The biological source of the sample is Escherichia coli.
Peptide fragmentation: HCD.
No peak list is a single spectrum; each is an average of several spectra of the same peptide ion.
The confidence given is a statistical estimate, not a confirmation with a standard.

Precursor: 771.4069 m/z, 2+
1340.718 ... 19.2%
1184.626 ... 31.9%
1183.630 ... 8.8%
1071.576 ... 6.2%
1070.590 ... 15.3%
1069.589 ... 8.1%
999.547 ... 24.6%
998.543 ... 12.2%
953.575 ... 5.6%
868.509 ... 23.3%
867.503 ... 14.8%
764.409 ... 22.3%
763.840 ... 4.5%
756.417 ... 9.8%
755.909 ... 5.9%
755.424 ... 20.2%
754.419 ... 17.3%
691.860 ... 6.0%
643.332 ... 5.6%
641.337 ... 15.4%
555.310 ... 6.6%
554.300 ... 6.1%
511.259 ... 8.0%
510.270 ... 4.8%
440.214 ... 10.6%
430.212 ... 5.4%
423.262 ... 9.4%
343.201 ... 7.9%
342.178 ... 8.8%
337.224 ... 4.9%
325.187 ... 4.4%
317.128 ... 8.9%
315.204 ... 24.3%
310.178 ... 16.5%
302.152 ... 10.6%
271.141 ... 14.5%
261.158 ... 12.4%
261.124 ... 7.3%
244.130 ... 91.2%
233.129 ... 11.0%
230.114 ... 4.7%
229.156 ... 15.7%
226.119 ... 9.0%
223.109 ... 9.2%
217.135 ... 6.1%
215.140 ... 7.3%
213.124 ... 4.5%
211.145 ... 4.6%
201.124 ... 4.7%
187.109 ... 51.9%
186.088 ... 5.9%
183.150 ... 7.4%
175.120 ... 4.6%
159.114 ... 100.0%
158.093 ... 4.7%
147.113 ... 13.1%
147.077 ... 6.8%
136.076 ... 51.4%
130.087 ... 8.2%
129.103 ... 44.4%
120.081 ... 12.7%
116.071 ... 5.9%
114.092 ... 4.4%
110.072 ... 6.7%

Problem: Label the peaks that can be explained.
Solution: y1 = 147.113; y2 = 310.178; y3 = 423.262; y4 = 554.300; y5 = 641.337; y6 = 754.419; y7 = 867.503; b2 = 187.109; b3 = 244.130; b4 = 343.201; y1-H2O = 129.103; y1-NH3 = 130.087; b3-H2O = 226.119; b4-H2O = 325.187; b5-NH3 = 440.214; b6-H2O = 510.270; b6-NH3 = 511.259; a2 = 159.114; a4 = 315.204; NA-CO internal = 158.093; NA internal = 186.088; LS internal = 201.124; M(ox)I-CO internal = 233.129; M(ox)I internal = 261.124; GVN internal = 271.141; GVNA internal = 342.178; imm. Y = 136.076

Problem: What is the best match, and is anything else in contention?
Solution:
* SVGVNAM(ox)ILSMLYK (confidence 0.99)

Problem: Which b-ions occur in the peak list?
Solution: b2, b3 and b4.

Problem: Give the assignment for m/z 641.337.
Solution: The m/z 641.337 peak is y5, meaning the last 5 residues (SMLYK), charge 1+.